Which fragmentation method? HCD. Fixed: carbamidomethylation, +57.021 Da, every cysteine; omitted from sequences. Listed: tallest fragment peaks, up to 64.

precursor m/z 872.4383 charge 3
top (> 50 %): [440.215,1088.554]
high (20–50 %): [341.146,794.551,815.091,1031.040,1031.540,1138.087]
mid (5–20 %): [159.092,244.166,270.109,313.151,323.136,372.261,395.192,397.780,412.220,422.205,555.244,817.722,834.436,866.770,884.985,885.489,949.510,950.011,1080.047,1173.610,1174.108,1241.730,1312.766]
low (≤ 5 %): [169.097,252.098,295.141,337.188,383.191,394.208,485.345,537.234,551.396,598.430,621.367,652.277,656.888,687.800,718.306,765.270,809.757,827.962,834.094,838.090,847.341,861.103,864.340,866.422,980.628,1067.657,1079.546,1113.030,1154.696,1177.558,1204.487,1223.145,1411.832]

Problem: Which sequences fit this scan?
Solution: DGPAVDYENQDVASSSWPVILKPK - 99%

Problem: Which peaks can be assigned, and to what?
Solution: 244.166 [y2], 372.261 [y3], 485.345 [y4], 598.430 [y5], 794.551 [y7], 397.780 [y7²⁺], 980.628 [y8], 1067.657 [y9], 1154.696 [y10], 1241.730 [y11], 621.367 [y11²⁺], 1312.766 [y12], 656.888 [y12²⁺], 1411.832 [y13], 827.962 [y15²⁺], 884.985 [y16²⁺], 949.510 [y17²⁺], 1031.040 [y18²⁺], 1088.554 [y19²⁺], 1138.087 [y20²⁺], 1173.610 [y21²⁺], 815.091 [y22³⁺], 834.094 [y23³⁺], 270.109 [b3], 341.146 [b4], 440.215 [b5], 555.244 [b6], 718.306 [b7], 1204.487 [b11], 1079.546 [y19-H2O²⁺], 1080.047 [y19-NH3²⁺], 252.098 [b3-H2O], 323.136 [b4-H2O], 422.205 [b5-H2O], 537.234 [b6-H2O], 313.151 [a4], 412.220 [a5], 866.770 [prec-NH3³⁺], 169.097 [PA internal], 383.191 [PAVD internal], 551.396 [PVILK internal], 159.092 [imm. W], 885.489 [y16²⁺ M+1], 950.011 [y17²⁺ M+1], 1031.540 [y18²⁺ M+1], 1174.108 [y21²⁺ M+1]